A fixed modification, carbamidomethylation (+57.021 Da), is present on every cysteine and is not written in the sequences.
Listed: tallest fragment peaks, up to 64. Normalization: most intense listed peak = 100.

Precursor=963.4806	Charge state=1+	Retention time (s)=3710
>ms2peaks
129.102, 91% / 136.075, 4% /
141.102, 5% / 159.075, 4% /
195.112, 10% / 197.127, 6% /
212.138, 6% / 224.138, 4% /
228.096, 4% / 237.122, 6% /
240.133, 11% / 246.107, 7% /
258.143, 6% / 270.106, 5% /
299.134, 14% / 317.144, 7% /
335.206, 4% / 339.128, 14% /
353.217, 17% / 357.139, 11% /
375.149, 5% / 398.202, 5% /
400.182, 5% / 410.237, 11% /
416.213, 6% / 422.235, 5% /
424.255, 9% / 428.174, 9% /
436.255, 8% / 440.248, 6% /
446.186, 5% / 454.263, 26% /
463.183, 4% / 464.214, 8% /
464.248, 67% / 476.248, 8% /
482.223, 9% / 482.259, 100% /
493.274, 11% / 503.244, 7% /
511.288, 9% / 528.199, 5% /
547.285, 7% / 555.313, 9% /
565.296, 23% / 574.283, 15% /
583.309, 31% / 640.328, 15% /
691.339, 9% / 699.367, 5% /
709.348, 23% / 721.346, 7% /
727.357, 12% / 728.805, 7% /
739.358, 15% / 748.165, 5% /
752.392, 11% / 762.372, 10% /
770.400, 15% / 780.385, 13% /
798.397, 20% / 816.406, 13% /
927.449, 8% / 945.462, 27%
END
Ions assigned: 237.122 [y2], 482.223 [y5], 739.358 [y7], 353.217 [b3], 482.259 [b4], 583.309 [b5], 640.328 [b6], 727.357 [b7], 798.397 [b8], 464.214 [y5-H2O], 721.346 [y7-H2O], 464.248 [b4-H2O], 565.296 [b5-H2O], 709.348 [b7-H2O], 780.385 [b8-H2O], 197.127 [a2], 454.263 [a4], 555.313 [a5], 699.367 [a7], 770.400 [a8], 945.462 [prec-H2O], 159.075 [int. TG], 228.096 [int. TGS-H2O], 240.133 [int. KE-H2O], 246.107 [int. TGS], 258.143 [int. KE], 317.144 [int. TGSA], 375.149 [int. ETGS], 416.213 [int. KETG]
Ranking:
1) (-17.03)-QLKETGSAF, 99%
Molecular formula: C43H66N10O15; Precursor mass error: +2.5 ppm; Protein match: Ski-like protein (SKIL, P12757); Measured neutral mass: 962.473 Da; Stretches of unproven order: Q1-L2

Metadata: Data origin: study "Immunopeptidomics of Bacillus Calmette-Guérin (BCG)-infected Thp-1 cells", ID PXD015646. PMA-differentiated THP-1 cells infected with BCG-GFP; lysis, immunoprecipitation with W6/32 (HLA class I), acid elution, RP-HPLC cleanup into two pooled fractions (odd/even); nanoLC-MS/MS on Orbitrap Fusion Lumos, HCD, searched with no enzyme specificity. Recorded for this sample: organism: Homo sapiens infected with Mycobacterium bovis BCG; strain: THP-1; material: macrophage-like cells (PMA-differentiated); treatment: infection with BCG-GFP; extract: HLA class I-bound peptides (W6/32 immunoprecipitation); fraction: pooled odd HPLC fractions. A protease was not used on the sample before the peptides were measured. Source instrument: Orbitrap Fusion Lumos.